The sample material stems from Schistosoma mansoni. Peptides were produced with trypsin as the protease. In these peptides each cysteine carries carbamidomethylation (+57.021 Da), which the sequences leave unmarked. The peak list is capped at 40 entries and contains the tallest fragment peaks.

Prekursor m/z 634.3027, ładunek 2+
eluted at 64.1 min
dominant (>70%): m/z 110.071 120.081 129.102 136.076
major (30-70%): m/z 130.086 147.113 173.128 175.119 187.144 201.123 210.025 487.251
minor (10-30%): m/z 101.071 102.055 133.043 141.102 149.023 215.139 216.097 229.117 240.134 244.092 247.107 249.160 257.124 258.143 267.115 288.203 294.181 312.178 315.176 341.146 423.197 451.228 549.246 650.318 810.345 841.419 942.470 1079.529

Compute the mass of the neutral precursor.
1266.591 Da, from (m/z − 1.00728) × 2.

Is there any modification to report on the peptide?
No.

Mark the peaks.
147.113,y1
487.251,y4
650.318,y5
810.345,y6
258.143,b3
129.102,y1-H2O
130.086,y1-NH3
240.134,b3-H2O
341.146,internal-PNE
102.055,E immonium
133.043,C(cam) immonium
136.076,Y immonium

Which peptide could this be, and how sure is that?
  GSLSLCYPNEK	confident, 99%

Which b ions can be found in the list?
b3.

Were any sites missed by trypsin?
No site was missed.

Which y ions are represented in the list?
y1, y4, y5 and y6.